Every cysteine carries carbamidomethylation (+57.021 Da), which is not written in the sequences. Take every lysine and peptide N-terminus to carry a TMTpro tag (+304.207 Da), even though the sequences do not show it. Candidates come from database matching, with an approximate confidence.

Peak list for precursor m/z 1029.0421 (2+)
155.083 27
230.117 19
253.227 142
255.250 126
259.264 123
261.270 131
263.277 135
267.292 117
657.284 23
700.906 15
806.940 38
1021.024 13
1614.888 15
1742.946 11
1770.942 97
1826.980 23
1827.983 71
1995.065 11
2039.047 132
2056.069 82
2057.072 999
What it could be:
1) KIWCFGPDGTGPN, probability 85%
Share of listed intensity explained: 54%; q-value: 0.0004; Neutral mass: 2056.070 Da; Termini: one end was not made by the enzyme; Order not fixed by the main ion series: K1-G6, P7-D8, G9-T10, P12-N13
Peaks accounted for: y(2) = 230.117, y(7) = 657.284, b(6)^2 = 700.906, b(8)^2 = 806.940, b(10) = 1770.942, b(11) = 1827.983, a(10) = 1742.946, prec = 2057.072

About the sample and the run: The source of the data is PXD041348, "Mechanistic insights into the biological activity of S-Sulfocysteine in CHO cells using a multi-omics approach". organism=Cricetulus griseus. Sample details: run type: fraction series; strain: CHO-K1 GS; material: cells; extract: tryptic peptides, high pH reversed-phase fraction; fraction: fraction 4. The proteins had been digested by trypsin. The data come from timsTOF Pro.